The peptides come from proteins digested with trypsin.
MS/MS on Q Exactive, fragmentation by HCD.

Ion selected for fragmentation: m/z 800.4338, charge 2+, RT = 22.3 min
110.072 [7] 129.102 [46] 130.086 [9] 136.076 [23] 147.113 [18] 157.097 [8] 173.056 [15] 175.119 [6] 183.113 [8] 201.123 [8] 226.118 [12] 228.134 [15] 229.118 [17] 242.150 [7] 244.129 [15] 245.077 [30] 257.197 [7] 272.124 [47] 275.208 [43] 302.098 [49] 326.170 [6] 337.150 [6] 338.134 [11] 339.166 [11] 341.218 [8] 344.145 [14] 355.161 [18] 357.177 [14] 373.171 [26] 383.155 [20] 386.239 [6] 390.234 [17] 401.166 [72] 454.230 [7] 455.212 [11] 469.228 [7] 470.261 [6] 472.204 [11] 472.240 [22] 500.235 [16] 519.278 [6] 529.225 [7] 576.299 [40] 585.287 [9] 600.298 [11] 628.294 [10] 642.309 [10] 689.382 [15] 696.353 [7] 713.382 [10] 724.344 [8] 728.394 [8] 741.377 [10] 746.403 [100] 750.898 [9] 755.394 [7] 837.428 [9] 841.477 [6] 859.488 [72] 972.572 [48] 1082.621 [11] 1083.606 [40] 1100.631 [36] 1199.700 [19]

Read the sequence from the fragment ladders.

Neutral mass 1598.853 Da (precursor m/z 800.4338, 2+).

y ladder as read from the C-terminus, with water plus a proton (19.018) as the base:
y1 147.113: +128.095 = K
y2 275.208: +128.095 = K
y3 390.234: +115.026 = D
y4 519.278: +129.044 = E
y5 576.299: +57.021 = G
y6 689.382: +113.083 = L/I
y7 746.403: +57.021 = G
y8 859.488: +113.085 = L/I
y9 972.572: +113.084 = L/I
y10 1100.631: +128.059 = Q
y11 1199.700: +99.069 = V
Last y -> MH+ (whole peptide): 400.16 = a stretch that the mass alone does not identify

b ions: N-terminus first, starting mass one proton (1.007):
b(n) 157.097: +156.090 = perhaps R, or G + V (order unknown)
b(n) 272.124: +115.027 = D
b(n) 401.166: +129.042 = E
b(n) 500.235: +99.069 = V
b(n) 628.294: +128.059 = Q
b(n) 741.377: +113.083 = L/I

Together the steps give <gap 156.090>DEVQLLGLGEDKK, with each open stretch written as its mass. Each L may be isoleucine.

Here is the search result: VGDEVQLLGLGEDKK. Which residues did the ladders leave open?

156.090: VG, 156.090 by calculation
Total: 1598.852 Da calculated, 1598.853 Da from the precursor.

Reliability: 99%
Peak identities: 746.403 (y7) | 401.166 (b4) | 859.488 (y8) | 302.098 (int. GDE) | 972.572 (y9) | 272.124 (b3) | 129.102 (a2) | 275.208 (y2) | 1083.606 (y10-NH3) | 576.299 (y5) | 1100.631 (y10) | 245.077 (int. DE) | 373.171 (a4) | 472.240 (a5) | 383.155 (b4-H2O) | 1199.700 (y11) | 147.113 (y1) | 390.234 (y3) | 229.118 (int. EV) | 500.235 (b5) | 689.382 (y6) | 244.129 (a3) | 173.056 (int. GD) | 228.134 (int. VQ) | 357.177 (int. EVQ) | 344.145 (int. DEV) | 472.204 (int. DEVQ) | 1082.621 (y10-H2O) | 600.298 (a6) | 339.166 (int. EVQ-H2O) | 741.377 (b7) | 628.294 (b6) | 713.382 (y13-H2O(2+)) | 130.086 (y1-NH3) | 750.898 (y14(2+)) | 837.428 (b8-NH3) | 201.123 (int. EV-CO) | 728.394 (y7-H2O) | 157.097 (b2) | 724.344 (b7-NH3) | 341.218 (int. VQL) | 242.150 (int. QL) | 257.197 (y2-H2O) | 519.278 (y4) | 841.477 (y8-H2O) | 470.261 (int. EVQL)